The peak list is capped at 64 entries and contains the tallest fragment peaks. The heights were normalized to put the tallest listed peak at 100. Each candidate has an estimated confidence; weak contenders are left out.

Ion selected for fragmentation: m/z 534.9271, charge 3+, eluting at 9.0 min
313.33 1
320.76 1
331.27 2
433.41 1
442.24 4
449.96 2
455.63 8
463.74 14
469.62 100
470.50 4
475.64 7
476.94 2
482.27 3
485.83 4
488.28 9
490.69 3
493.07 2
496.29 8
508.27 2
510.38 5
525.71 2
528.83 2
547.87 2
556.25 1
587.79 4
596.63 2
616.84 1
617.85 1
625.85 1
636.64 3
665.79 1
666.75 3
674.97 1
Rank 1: (tmt)-S(ph)RS(ph)PLLNDRR, probability 0.90
Modifications: a TMT 6/10/11-plex tag on the N-terminus, phosphorylation on S1 and phosphorylation on S3 | Error: -3.0 ppm | Matched intensity: 5% | Bond coverage: 2 of 9 | From protein: Serine/threonine-protein kinase PRP4 homolog (PRP4K, Q13523) | Measured neutral mass: 1601.759 Da | Residues the ladder does not order: S1-R2, P4-R10
Labelled peaks:
442.24	y7^2+
525.71	y8^2+
587.79	b8-98^2+

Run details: Material from Homo sapiens was analysed. Sample details: strain: HEK293T; material: cells; extract: phosphopeptide enrichment (Fe-NTA); fraction: 2. The digest was prepared with trypsin. Fragmentation was carried out by CID, with Orbitrap Fusion Lumos as the instrument. Expect fragment mass errors of up to 0.5 m/z.